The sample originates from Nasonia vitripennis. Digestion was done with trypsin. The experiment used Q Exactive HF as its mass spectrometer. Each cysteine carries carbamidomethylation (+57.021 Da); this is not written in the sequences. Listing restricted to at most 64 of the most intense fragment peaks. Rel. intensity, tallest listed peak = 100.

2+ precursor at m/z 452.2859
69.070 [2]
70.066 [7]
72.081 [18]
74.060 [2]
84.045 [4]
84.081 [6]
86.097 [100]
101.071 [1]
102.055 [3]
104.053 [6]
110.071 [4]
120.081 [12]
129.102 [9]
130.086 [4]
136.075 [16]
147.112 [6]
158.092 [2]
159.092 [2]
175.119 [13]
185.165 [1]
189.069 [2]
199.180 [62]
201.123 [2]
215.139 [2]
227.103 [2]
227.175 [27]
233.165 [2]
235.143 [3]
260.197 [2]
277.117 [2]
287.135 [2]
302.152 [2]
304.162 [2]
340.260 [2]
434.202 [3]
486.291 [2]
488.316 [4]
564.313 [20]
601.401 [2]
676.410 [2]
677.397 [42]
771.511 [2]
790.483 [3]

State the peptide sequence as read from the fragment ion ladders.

The neutral mass of the precursor (m/z 452.2859, 2+) is 902.557 Da.

y ions: C-terminus first, starting mass water plus a proton (19.018):
y1 175.119: +156.101 = R
y2 304.162: +129.043 = E
y4 564.313: +260.151 = perhaps F + L/I (order unknown)
y5 677.397: +113.084 = L/I
y6 790.483: +113.086 = L/I
Intact peptide (MH+) less the final y ion: 113.08 = L/I

b ladder as read from the N-terminus, with a proton (1.007) as the base:
b2 227.175: +226.168 = a mass that would fit L/I + L/I
b3 340.260: +113.085 = L/I

The steps fix LLL<gap 260.151>ER, where a mass stands for residues that they leave open. Each L may be isoleucine.

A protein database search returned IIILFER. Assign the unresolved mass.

Gap 260.151 -> LF (260.152)
Calculated mass 902.559 Da; observed 902.557 Da.

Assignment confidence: 0.99
Peak annotations: 86.097 is imm(L/I), 199.180 is a2, 677.397 is y5, 227.175 is b2, 564.313 is y4, 175.119 is y1, 120.081 is imm(F), 84.045 is imm(E-H2O), 790.483 is y6, 102.055 is imm(E), 434.202 is y3-NH3, 287.135 is y2-NH3, 340.260 is b3, 277.117 is int(FE), 158.092 is y1-NH3, 304.162 is y2
Probable co-eluting peptide: MGLLTVLR/2 at m/z 451.78, with 189.069 is b2, 302.152 is b3, 488.316 is y4, 601.401 is y5, 771.511 is y7